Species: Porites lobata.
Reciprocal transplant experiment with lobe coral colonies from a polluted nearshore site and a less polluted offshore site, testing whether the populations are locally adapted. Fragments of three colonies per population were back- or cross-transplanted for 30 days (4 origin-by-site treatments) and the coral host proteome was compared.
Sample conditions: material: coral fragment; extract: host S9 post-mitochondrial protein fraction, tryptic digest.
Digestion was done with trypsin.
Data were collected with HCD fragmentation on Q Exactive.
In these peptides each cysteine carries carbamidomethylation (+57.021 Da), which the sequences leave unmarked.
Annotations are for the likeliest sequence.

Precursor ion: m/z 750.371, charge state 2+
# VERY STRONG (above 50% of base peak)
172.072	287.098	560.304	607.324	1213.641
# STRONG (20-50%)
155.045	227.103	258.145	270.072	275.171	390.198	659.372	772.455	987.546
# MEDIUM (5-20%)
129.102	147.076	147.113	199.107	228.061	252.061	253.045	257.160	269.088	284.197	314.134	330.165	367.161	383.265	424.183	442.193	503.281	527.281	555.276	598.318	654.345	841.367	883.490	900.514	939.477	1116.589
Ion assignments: 172.072 = b2 | 560.304 = y5 | 607.324 = y11(2+) | 1213.641 = y11 | 287.098 = b3 | 659.372 = y6 | 390.198 = y3 | 227.103 = int. PE | 275.171 = y2 | 987.546 = y9 | 270.072 = b3-17 | 258.145 = y2-17 | 772.455 = y7 | 155.045 = b2-17 | 257.160 = y2-18 | 199.107 = int. PE-28 | 654.345 = int. PESQLV | 442.193 = int. PESQ | 269.088 = b3-18 | 555.276 = int. PESQL | 1116.589 = y10 | 147.113 = y1 | 598.318 = y11-18(2+) | 314.134 = int. PES | 129.102 = y1-18 | 883.490 = y8-17 | 841.367 = b8 | 900.514 = y8 | 503.281 = y4 | 383.265 = int. LVGI
Best hit: NGDPESQLVGIDQK
Estimated probability: 99%
Mods: none
Chemical formula: C62H102N18O25
Species: Porites lobata
Order not fixed by the main ion series: N1-G2